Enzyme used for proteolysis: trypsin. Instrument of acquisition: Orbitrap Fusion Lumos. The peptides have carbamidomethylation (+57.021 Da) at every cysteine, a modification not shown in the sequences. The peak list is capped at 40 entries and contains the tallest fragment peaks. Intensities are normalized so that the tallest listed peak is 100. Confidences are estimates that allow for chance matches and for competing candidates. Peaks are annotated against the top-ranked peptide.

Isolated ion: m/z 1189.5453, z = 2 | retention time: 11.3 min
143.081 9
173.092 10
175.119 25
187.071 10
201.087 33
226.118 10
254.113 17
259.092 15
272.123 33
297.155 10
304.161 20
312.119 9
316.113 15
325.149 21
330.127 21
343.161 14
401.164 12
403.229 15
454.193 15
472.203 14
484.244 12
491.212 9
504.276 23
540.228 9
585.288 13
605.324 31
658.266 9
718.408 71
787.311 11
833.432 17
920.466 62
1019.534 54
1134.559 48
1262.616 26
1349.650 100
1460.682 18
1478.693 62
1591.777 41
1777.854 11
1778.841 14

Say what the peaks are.
* 1349.650 = y12
* 718.408 = y6
* 920.466 = y8
* 1478.693 = y13
* 1019.534 = y9
* 1134.559 = y10
* 1591.777 = y14
* 272.123 = b3
* 201.087 = b2
* 605.324 = y5
* 1262.616 = y11
* 175.119 = y1
* 504.276 = y4
* 330.127 = int(AEE)
* 325.149 = b4-18
* 304.161 = y2
* 1460.682 = y13-18
* 254.113 = b3-18
* 833.432 = y7
* 259.092 = int(EE)
* 403.229 = y3
* 316.113 = int(EEG)
* 454.193 = b5-18
* 343.161 = b4
* 472.203 = b5
* 401.164 = int(AAEE)
* 787.311 = b8
* 1777.854 = y16
* 187.071 = int(EG)
* 173.092 = a2
* 312.119 = int(AEE-18)
* 658.266 = b7
* 143.081 = int(AA)

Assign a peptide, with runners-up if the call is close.
EAAAEEGELESQDVSDLTTVER
Confidence: 0.99
Alternatives: none found

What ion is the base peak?
Ion y12 is the peak at m/z 1349.650: the last 12 residues (SQDVSDLTTVER), charge 1+.

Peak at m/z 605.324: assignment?
m/z 605.324 corresponds to y5, i.e. the last 5 residues (TTVER), charge 1+.